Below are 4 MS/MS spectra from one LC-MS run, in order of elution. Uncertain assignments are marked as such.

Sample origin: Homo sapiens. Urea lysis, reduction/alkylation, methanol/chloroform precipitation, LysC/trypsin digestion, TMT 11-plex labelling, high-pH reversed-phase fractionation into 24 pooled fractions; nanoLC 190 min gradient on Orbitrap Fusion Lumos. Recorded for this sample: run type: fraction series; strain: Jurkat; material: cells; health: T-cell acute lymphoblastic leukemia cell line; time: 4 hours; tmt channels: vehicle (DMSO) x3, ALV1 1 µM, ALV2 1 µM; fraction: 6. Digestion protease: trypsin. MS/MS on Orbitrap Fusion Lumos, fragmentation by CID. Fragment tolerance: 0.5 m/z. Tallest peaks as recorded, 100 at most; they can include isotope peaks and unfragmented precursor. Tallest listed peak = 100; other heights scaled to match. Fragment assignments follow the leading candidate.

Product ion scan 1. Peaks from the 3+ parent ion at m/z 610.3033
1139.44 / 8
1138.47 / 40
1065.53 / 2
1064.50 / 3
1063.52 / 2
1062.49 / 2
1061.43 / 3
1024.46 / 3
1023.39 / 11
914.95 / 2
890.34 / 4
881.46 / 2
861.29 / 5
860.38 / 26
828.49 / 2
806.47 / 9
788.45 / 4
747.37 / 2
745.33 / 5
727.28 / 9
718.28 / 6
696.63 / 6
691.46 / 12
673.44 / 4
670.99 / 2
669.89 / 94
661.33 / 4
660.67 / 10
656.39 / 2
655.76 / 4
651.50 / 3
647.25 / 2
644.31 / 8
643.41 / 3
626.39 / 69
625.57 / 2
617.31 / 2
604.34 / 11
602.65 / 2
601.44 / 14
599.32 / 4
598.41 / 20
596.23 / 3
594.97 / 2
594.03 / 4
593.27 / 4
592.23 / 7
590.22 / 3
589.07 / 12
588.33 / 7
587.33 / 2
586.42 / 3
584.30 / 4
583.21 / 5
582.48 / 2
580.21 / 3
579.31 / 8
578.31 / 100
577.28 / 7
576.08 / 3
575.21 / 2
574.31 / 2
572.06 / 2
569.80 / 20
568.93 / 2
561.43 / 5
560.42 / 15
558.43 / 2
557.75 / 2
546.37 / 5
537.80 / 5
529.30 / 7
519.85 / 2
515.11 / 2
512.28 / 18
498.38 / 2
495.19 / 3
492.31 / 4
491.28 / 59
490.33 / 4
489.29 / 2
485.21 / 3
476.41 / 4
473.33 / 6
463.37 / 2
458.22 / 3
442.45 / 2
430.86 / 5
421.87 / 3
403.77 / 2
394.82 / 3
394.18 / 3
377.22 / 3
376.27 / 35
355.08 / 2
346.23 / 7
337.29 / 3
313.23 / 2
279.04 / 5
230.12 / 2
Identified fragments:
- 376.27: y1
- 377.22: y1 M+1
- 458.22: b2
- 473.33: y2-H2O
- 485.21: y6 2+
- 491.28: y2
- 492.31: y2 M+1
- 512.28: b3-NH3 or b7 2+
- 529.30: b3
- 569.80: b8 2+
- 578.31: y3
- 579.31: y3 M+1
- 604.34: precursor-H2O 3+
- 626.39: b9 2+
- 644.31: b4
- 669.89: b10 2+
- 673.44: y4-H2O
- 691.46: y4
- 727.28: b11 2+ or b5-H2O
- 745.33: b5
- 788.45: y5-H2O
- 806.47: y5
- 860.38: b6
- 861.29: b6 M+1
- 1023.39: b7
- 1024.46: b7 M+1
- 1138.47: b8
- 1139.44: b8 M+1
Candidate: (+229.16)-NNAS(+27.99)TDYDLSDK(+229.16)
Reliability: fair
Next best: (+229.16)-NNAST(+27.99)DYDLSDK(+229.16) (speculative)
Same sequence; the site is what is uncertain.

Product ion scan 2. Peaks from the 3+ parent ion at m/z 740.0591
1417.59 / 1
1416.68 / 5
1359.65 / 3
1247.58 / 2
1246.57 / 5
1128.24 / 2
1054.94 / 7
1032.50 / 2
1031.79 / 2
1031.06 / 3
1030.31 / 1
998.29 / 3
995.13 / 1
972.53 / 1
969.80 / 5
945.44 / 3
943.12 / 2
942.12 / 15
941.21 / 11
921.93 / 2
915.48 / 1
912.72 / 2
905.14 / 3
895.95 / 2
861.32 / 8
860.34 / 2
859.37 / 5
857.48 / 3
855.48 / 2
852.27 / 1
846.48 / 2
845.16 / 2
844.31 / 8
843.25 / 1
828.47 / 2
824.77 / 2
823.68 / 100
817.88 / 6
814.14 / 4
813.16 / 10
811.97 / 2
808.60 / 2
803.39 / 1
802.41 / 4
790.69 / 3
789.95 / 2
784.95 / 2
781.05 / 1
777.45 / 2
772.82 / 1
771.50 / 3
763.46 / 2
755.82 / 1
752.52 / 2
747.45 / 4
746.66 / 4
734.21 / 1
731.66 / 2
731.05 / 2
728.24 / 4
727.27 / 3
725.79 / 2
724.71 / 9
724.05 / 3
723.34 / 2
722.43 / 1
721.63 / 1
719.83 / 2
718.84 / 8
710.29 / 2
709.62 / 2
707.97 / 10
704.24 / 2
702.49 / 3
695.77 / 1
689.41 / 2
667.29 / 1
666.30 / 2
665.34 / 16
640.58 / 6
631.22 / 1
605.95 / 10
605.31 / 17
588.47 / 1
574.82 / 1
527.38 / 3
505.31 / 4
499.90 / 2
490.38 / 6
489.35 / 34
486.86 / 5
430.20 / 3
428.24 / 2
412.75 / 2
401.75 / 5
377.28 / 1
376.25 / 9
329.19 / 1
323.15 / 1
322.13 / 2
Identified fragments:
- 376.25: y1
- 377.28: y1 M+1
- 430.20: y5 2+
- 486.86: y6 2+
- 505.31: y2
- 527.38: b3
- 640.58: b4
- 665.34: y3
- 666.30: y3 M+1
- 724.71: y11 2+
- 771.50: b5
- 777.45: b13 2+
- 789.95: y12 2+
- 802.41: y4
- 803.39: y4 M+1
- 828.47: b6
- 846.48: y13 2+
- 857.48: b14 2+
- 859.37: y5
- 860.34: y5 M+1
- 895.95: y14 2+
- 921.93: b15 2+
- 945.44: y15 2+
- 1246.57: b10
- 1247.58: b10 M+1
- 1359.65: b11
- 1416.68: b12
- 1417.59: b12 M+1
Candidate: (+229.16)-VVVLMGSTS(+27.99)DLGHC(+57.02)EK(+229.16)
Reliability: tentative
Next best: (+229.16)-VVVLMGST(+27.99)SDLGHC(+57.02)EK(+229.16) (speculative); (+229.16)-VVVLMGS(+27.99)TSDLGHC(+57.02)EK(+229.16) (speculative)
Same sequence; the site is what is uncertain.

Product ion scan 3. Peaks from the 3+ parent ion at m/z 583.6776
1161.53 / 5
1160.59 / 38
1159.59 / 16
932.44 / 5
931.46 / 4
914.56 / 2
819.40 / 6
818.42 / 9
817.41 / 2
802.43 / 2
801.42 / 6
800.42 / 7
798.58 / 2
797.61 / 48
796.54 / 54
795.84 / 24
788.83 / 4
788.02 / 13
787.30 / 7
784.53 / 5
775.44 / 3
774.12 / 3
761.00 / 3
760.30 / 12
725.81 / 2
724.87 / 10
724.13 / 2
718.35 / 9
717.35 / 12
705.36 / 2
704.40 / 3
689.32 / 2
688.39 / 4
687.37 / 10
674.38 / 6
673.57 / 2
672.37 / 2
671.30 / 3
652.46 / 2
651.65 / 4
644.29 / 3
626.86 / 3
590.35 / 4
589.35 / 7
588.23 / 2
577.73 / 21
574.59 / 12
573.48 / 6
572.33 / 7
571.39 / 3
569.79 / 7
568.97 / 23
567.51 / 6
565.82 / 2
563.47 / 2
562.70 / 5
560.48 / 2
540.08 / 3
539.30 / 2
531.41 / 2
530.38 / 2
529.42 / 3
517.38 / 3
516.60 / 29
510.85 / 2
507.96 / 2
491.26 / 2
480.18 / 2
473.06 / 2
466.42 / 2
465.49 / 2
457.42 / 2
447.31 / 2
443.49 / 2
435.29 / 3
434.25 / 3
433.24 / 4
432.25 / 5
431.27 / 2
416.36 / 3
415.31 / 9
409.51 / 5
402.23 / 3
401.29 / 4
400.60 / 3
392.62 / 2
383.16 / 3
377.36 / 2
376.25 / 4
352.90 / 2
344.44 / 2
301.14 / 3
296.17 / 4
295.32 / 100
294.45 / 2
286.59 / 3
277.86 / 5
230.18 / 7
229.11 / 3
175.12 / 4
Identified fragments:
- 175.12: y1
- 295.32: y3 2+
- 301.14: b1
- 516.60: y7 2+
- 577.73: precursor-H2O 3+
- 589.35: y3
- 590.35: y3 M+1
- 687.37: y4-NH3
- 688.39: y4-NH3 M+1
- 704.40: y4
- 705.36: y4 M+1
- 717.35: b4
- 724.87: y10 2+
- 818.42: b5
- 931.46: b6
- 1159.59: b8
- 1160.59: y8
- 1161.53: y8 M+1
Candidate: (+229.16)-ATWETILDGK(+229.16)R as its M+1 isotope
Reliability: firm
Next best: nothing close

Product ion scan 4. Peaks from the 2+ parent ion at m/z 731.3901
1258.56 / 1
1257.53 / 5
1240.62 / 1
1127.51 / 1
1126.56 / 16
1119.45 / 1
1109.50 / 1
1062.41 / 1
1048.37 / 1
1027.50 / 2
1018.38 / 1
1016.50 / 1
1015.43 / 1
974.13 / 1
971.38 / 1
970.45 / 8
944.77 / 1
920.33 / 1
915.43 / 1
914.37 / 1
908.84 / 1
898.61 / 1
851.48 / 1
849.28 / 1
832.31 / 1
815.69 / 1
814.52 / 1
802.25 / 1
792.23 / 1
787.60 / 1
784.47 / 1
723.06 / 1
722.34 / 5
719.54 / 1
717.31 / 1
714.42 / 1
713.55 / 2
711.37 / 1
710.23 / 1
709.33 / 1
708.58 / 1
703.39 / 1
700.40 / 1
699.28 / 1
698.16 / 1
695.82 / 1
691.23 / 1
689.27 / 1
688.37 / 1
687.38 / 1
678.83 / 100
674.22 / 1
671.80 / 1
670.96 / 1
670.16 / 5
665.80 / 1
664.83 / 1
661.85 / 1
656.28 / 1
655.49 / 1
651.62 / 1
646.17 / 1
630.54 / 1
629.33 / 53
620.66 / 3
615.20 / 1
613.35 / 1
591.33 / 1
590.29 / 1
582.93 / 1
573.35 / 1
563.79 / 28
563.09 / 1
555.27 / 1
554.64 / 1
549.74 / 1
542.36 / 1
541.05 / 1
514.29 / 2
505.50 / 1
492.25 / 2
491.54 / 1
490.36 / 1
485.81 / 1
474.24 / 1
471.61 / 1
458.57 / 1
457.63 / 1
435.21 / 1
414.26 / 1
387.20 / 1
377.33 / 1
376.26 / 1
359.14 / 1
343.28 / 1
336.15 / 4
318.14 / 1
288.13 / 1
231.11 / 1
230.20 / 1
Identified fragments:
- 336.15: y3
- 514.29: a3
- 563.79: b9 2+
- 722.34: precursor-H2O 2+
- 970.45: b7
- 971.38: b7 M+1
- 1027.50: b8
- 1126.56: b9
- 1127.51: b9 M+1
- 1257.53: b10
- 1258.56: b10 M+1
Candidate: (+229.16)-LAQANGWGVMVS
Reliability: good
Next best: nothing close